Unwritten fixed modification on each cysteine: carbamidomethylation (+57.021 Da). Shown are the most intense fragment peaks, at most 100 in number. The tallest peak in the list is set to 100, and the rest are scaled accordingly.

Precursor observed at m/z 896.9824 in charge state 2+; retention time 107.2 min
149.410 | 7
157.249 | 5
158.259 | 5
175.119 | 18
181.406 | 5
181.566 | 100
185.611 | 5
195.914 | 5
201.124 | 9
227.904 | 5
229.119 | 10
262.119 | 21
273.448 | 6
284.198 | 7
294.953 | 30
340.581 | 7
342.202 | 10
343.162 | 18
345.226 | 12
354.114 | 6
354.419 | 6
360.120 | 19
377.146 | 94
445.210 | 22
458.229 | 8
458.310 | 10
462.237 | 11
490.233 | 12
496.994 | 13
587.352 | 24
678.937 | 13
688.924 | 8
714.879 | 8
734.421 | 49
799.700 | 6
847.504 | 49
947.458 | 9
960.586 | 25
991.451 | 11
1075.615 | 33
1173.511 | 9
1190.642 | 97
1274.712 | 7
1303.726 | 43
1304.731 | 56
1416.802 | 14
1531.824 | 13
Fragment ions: 175.119: y1 +R, 345.226: y2 +K(+42.01), 458.310: y3 +I, 587.352: y4 +E, 734.421: y5 +F, 847.504: y6 +L, 960.586: y7 +I, 1075.615: y8 +D, 1190.642: y9 +D, 1303.726: y10 +L, 1416.802: y11 +L, 1531.824: y12 +D, 262.119: b2 +FN, 377.146: b3 +D, 490.233: b4 +L, 360.120: b3-NH3, 462.237: a4, 201.124: int. DL-CO, 229.119: int. DL, 284.198: int. IK(+42.01), 342.202: int. DLL, 343.162: int. NDL, 1304.731: y10 M+1
Proposed peptide: FNDLLDDILFEIK(+42.01)R
Match probability: 99%
Formula: C83H129N19O25
Calculated mass: 1791.9407 Da
Precursor error: +5.3 ppm
Share of listed intensity explained: 68%
Cleavages seen: 12 of 13
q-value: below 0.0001
Protein match: Protein SPA2 (SPA2, P23201)
Precursor neutral mass: 1791.950 Da
Order taken from the database: F1-N2

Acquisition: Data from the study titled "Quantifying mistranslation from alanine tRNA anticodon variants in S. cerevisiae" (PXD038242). The sample was taken from Saccharomyces cerevisiae. The enzyme used for digestion was trypsin. Instrument: Orbitrap Eclipse; fragmentation: HCD.